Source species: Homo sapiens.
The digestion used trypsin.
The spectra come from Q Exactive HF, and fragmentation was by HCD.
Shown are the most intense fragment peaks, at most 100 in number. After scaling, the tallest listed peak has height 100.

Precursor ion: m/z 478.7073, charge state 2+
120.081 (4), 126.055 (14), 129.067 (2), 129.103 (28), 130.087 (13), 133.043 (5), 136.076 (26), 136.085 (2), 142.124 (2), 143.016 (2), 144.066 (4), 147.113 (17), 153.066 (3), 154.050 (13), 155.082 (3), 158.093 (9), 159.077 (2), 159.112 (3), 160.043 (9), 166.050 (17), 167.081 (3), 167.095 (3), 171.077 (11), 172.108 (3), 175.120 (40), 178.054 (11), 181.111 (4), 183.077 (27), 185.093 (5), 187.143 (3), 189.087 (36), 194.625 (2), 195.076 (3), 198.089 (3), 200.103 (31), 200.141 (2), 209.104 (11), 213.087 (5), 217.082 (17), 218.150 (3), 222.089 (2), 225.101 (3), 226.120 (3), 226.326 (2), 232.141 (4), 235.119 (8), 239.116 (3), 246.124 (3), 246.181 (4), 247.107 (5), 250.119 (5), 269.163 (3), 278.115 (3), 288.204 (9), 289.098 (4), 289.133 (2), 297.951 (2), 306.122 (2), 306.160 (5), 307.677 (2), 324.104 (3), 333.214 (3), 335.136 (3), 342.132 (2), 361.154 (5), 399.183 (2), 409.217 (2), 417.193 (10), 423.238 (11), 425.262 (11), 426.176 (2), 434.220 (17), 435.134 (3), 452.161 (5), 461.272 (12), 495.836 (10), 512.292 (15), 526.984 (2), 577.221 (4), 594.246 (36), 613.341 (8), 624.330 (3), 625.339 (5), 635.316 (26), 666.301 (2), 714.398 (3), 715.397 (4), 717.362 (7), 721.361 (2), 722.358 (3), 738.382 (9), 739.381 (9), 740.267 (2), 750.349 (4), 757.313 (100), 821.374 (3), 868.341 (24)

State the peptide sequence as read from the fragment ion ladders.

Charge 2+ and m/z 478.7073 put the neutral mass of the precursor at 955.400 Da.

Series: y; read from: C-terminus; start: water plus a proton (19.018):
y1 175.120: +156.102 = R
y2 306.160: +131.040 = M
y3 434.220: +128.060 = Q
y4 594.246: +160.026 = C(+57.02)
y5 757.313: +163.067 = Y
Delta mass, final y ion to intact peptide (MH+): 199.09 = a gap that may be A + Q (this step gives no order)

So far the sequence reads [199.09 Da]YC[+57.0215]QMR, with masses in place of the unread parts.

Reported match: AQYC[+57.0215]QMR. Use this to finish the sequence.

- AQ: calculated 199.096, observed 199.09
Peptide mass: 955.400 Da (calculated).

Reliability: firm, 99%
Ion assignments: [(133.043, "immonium C(cam)"), (136.076, "immonium Y"), (158.093, "y1-NH3"), (172.108, "a2"), (175.120, "y1"), (183.077, "b2-NH3"), (200.103, "b2"), (289.133, "y2-NH3"), (306.160, "y2"), (417.193, "y3-NH3"), (434.220, "y3"), (452.161, "internal QYC[+57.0215]"), (577.221, "y4-NH3"), (594.246, "y4"), (757.313, "y5"), (868.341, "y6-NH3")]